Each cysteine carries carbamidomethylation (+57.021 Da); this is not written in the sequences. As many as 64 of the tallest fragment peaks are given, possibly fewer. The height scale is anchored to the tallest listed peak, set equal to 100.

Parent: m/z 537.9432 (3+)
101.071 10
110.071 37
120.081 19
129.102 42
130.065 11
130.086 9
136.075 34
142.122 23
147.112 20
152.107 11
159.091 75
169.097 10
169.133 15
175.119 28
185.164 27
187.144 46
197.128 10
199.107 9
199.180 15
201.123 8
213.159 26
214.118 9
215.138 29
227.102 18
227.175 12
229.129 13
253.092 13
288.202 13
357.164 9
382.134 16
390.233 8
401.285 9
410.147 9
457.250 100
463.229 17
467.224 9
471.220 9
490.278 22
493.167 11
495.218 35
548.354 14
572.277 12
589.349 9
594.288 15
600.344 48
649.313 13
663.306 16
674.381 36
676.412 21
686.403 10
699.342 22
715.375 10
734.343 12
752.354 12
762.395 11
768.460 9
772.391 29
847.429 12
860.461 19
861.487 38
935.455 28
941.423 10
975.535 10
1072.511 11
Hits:
1. HDEIVSAWGNLKDK | 0.99
Modified residues: none; Elemental formula: C71H110N20O23; Calculated monoisotopic mass: 1610.8053 Da; Precursor error: +1.5 ppm; Explained intensity: 37%; Backbone bonds with an ion: 8 of 13; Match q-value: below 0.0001; Source protein: Spectrin alpha chain, non-erythrocytic 1-like (LOC116308157, A0A6P8J9G7)
Fragment matches:
147.112: y1
390.233: y3
674.381: y6
860.461: y7
253.092: b2
382.134: b3
495.218: b4
594.288: b5
752.354: b7
129.102: y1-H2O
130.086: y1-NH3
457.250: y8-H2O 2+
663.306: b6-H2O
734.343: b7-H2O
467.224: a4
110.071: immonium H
159.091: immonium W

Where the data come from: The biological material was derived from Actinia fragacea. Experimental condition: material: nematocysts; extract: SDT buffer protein extract, trypsin digest. The peptides result from digestion with trypsin. Acquired on Q Exactive HF.